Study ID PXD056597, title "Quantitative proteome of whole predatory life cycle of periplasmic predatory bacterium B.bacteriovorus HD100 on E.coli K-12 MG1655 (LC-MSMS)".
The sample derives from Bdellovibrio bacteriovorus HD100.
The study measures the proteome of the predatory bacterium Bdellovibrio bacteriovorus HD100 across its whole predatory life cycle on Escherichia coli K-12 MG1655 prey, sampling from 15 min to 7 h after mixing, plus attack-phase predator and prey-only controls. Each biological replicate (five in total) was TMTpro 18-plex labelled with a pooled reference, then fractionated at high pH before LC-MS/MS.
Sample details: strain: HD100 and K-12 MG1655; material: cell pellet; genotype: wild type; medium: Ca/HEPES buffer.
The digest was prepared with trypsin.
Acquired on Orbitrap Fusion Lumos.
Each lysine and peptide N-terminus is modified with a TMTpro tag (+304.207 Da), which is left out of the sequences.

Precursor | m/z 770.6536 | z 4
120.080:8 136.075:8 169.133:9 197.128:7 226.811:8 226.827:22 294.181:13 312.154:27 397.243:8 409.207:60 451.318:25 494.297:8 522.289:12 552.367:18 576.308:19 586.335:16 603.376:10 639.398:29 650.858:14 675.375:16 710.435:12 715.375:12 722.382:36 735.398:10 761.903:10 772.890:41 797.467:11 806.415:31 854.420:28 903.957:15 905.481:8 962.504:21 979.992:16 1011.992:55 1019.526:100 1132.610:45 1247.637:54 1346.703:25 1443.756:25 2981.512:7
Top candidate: GM[Oxidation]ETKEEDYVTDIFSASTK, 50% or GM[Oxidation]ETKEEDYVTDLFSASTK, 50%
Neutral mass: 3078.585 Da
Fragment annotation (first sequence):
| m/z | ion |
|---|---|
| 451.318 | y1 |
| 552.367 | y2 |
| 639.398 | y3 |
| 710.435 | y4 |
| 797.467 | y5 |
| 586.335 | b5++ |
| 650.858 | b6++ |
| 715.375 | b7++ |
| 772.890 | b8++ |
| 854.420 | b9++ |
| 903.957 | b10++ |
| 1011.992 | b12++ |
| 806.415 | int. KEED |
| 120.080 | imm(F) |
| 136.075 | imm(Y) |